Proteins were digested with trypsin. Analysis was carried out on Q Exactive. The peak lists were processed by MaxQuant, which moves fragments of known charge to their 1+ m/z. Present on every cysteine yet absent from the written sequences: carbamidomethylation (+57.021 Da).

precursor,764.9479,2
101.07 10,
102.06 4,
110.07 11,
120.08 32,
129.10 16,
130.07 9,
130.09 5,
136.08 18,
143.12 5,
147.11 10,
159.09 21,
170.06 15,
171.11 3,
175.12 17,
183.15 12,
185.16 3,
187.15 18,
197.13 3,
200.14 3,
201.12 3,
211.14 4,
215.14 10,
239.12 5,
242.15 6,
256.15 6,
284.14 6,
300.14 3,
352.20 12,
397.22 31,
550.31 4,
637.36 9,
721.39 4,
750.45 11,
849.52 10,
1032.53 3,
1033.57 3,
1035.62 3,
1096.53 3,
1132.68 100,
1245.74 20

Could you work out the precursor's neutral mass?
The m/z less the proton mass (1.00728), all multiplied by 2, is 1527.881 Da.

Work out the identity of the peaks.
175.12 y1
637.36 y5
750.45 y6
849.52 y7
1035.62 y9
1132.68 y10
1245.74 y11
284.14 b2
397.22 b3
256.15 a2
183.15 int PL-CO
201.12 int SI
211.14 int PL
136.08 imm. Y
159.09 imm. W

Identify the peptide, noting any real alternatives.
WPLPSVVLYSIVR
Certainty: 99%

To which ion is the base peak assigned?
The identity of the m/z 1132.68 peak is y10: the last 10 residues (PSVVLYSIVR), charge 1+.

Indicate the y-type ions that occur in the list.
y1, y5, y6, y7, y9, y10 and y11.

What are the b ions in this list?
b2 and b3.